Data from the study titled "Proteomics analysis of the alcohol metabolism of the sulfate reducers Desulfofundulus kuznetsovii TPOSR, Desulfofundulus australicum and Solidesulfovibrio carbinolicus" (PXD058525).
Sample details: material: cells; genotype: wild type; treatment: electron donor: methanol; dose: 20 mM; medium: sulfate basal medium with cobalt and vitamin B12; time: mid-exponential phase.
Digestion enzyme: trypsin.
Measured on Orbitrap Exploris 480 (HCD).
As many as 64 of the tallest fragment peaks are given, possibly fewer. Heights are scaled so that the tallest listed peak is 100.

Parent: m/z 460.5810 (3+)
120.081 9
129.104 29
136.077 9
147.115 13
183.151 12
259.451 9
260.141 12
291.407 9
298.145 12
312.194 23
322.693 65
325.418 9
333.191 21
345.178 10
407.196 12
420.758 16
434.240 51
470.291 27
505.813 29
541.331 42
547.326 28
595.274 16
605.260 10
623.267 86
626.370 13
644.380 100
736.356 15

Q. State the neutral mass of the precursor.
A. Take the m/z, subtract 1.00728, multiply what remains by 3, and you get 1378.721 Da.

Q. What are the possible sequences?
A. DTKDYLPLTWK
Probability correct: 99%

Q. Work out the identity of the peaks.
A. 129.10 (y1-18) | 136.08 (Imm-Y) | 147.12 (y1) | 312.19 (int PLT) | 322.69 (y5(2+)) | 333.19 (y2) | 345.18 (b3) | 407.20 (int KDY) | 434.24 (y3) | 547.33 (y4) | 595.27 (a5) | 605.26 (b5-18) | 623.27 (b5) | 626.37 (y5-18) | 644.38 (y5) | 736.36 (b6)